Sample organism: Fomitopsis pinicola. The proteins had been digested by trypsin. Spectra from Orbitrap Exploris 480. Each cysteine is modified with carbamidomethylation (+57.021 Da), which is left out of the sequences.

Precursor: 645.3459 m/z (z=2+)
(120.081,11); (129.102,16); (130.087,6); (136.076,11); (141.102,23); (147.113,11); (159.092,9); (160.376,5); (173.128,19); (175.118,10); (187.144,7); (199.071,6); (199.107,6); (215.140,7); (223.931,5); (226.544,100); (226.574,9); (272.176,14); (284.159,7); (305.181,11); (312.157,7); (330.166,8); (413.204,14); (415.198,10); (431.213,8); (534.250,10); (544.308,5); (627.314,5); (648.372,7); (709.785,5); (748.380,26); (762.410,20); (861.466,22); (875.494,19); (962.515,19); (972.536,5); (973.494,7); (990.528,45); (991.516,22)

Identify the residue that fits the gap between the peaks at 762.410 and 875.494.
A difference of 113.084 is observed; it matches leucine or isoleucine (L/I), residue mass 113.084.

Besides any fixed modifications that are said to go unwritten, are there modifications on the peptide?
No.

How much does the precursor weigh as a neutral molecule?
That works out to 1288.677 Da: (m/z − 1.00728) × 2.

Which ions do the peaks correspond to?
175.118 y1, 648.372 y6, 762.410 y7, 875.494 y8, 990.528 y9, 415.198 b3, 973.494 y9-17, 272.176 a2, 159.092 immonium W

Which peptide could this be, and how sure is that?
LWDLNTGLTTR
P(correct): 0.99

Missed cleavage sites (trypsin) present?
No, none.

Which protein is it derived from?
Guanine nucleotide binding protein beta subunit (DAEQUDRAFT_723265, A0A165SJR9, Daedalea quercina), residues 88 to 98; the same sequence is also encoded elsewhere (other genes: 1).

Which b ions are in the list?
b3.